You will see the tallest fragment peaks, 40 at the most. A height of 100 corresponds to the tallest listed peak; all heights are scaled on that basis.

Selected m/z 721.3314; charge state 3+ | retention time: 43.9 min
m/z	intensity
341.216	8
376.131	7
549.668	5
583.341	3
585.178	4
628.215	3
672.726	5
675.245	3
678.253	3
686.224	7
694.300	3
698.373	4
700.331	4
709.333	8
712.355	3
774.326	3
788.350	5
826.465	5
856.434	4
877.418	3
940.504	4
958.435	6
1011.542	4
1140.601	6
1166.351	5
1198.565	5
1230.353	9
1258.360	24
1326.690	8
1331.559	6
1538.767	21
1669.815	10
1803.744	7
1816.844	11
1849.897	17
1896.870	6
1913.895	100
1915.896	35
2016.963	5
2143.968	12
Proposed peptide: M[Oxidation]TPM[Oxidation]MPDSVEANKDIEPPK, probability 65%; else M[Oxidation]TPMM[Oxidation]PDSVEANKDIEPPK, probability 25%; else MTPM[Oxidation]M[Oxidation]PDSVEANKDIEPPK, probability 10%
Annotation (best match):
341.216  y3+
583.341  y5+
698.373  y6+
826.465  y7+
940.504  y8+
1011.542  y9+
1140.601  y10+
1326.690  y12+
1538.767  y14+
1669.815  y15+
1816.844  y16+
1913.895  y17+
712.355  y13-H2O++
1849.897  y17-CH4SO+
1896.870  y17-NH3+
1803.744  b16-H2O+
675.245  internal PM[Oxidation]MPDS

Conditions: Enzyme used for proteolysis: trypsin. Instrument for these spectra: timsTOF Pro.